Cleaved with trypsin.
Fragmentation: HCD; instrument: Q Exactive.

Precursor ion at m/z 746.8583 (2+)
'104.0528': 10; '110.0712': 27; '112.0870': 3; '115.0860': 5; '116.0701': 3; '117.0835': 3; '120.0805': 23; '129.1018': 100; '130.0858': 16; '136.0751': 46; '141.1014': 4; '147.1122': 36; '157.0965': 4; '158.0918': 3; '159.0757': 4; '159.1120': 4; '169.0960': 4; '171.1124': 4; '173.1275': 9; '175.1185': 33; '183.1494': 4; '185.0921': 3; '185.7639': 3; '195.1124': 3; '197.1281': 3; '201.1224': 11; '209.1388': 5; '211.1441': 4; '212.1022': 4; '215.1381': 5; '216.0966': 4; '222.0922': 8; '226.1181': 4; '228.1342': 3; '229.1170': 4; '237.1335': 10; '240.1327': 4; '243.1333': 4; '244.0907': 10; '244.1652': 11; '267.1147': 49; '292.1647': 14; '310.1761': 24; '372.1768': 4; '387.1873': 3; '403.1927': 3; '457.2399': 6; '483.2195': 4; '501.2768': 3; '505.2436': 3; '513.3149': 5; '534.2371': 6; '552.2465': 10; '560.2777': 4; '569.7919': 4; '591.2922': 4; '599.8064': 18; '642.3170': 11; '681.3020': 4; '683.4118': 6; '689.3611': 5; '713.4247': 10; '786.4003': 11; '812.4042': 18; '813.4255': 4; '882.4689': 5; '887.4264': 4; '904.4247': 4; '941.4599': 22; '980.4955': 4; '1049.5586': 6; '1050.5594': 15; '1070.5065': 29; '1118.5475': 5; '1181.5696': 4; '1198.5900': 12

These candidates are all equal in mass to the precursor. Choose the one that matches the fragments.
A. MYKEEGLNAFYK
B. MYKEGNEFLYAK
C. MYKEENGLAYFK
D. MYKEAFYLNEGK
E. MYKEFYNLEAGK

Option A, MYKEEGLNAFYK.

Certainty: 0.99
Peaks accounted for: 147.11 = y(1) +K; 310.18 = y(2) +Y; 457.24 = y(3) +F; 642.32 = y(5) +NA; 941.46 = y(8) +EGL; 1070.51 = y(9) +E; 1198.59 = y(10) +K; 599.81 = y(10)++; 552.25 = b(4); 681.30 = b(5) +E; 483.22 = b(8)++ +GLN; 129.10 = y(1)-H2O; 130.09 = y(1)-NH3; 292.16 = y(2)-H2O; 1181.57 = y(10)-NH3; 591.29 = y(10)-NH3++; 534.24 = b(4)-H2O; 267.11 = a(2); 171.11 = int GL; 228.13 = int LN; 387.19 = int KEE; 104.05 = immonium M; 120.08 = immonium F; 136.08 = immonium Y